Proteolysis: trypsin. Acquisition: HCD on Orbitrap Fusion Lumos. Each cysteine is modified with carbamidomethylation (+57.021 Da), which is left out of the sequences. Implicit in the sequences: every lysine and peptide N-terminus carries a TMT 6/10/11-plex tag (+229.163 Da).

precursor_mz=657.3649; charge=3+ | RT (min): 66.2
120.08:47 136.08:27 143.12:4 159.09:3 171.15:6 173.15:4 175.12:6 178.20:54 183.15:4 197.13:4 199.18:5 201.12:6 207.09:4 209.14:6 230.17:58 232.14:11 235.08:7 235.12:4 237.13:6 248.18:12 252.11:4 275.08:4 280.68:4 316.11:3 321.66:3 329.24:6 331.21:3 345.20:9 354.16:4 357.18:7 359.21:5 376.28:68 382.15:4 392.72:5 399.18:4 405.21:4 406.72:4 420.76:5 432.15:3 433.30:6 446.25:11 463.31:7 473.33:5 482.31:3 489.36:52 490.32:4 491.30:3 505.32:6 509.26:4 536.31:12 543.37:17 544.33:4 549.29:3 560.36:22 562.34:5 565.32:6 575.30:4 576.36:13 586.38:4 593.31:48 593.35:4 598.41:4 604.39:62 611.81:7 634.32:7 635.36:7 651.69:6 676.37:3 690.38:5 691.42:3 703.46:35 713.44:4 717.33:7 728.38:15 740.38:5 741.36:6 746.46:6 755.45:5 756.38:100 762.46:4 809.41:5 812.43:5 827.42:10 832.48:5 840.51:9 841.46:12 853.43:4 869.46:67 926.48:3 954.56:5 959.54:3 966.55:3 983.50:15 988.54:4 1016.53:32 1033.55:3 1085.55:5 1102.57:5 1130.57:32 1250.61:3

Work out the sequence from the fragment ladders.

The precursor has m/z 657.3649 and charge 3+, which gives a neutral mass of 1969.073 Da.

y ions, from the C-terminus, starting at water plus a proton (19.018):
y1 376.28: +357.26 = K(+229.16)
y2 489.36: +113.08 = L/I
y3 604.39: +115.03 = D
y4 703.46: +99.07 = V
y5 840.51: +137.05 = H
y6 954.56: +114.05 = N
Delta (MH+ - last y): 1015.52 = a gap of unknown composition

b ladder (N-terminus first), start = proton (1.007):
b1 345.20: +344.19 = D with the terminal +229.16
b2 446.25: +101.05 = T
b3 593.31: +147.06 = F
b4 756.38: +163.07 = Y
b5 869.46: +113.08 = L/I
b6 1016.53: +147.07 = F
b7 1130.57: +114.04 = N

For the matched peptide, DTFYIFNHVDIK, the calculated mass is 1969.071 Da. The ladders do not distinguish L from I.

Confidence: very high
Annotation: 376.28 y1, 489.36 y2, 604.39 y3, 703.46 y4, 840.51 y5, 420.76 y5++, 954.56 y6, 345.20 b1, 446.25 b2, 593.31 b3, 756.38 b4, 869.46 b5, 1016.53 b6, 1130.57 b7, 634.32 b8++, 741.36 b10++, 586.38 y3-H2O, 575.30 b3-H2O, 1250.61 b8-NH3, 565.32 a3, 728.38 a4, 841.46 a5, 988.54 a6, 1102.57 a7, 651.69 precursor-NH3+++, 209.14 internal HV-CO, 237.13 internal HV, 252.11 internal NH, 399.18 internal FNH, 120.08 Imm-F, 136.08 Imm-Y, 230.17 tag ion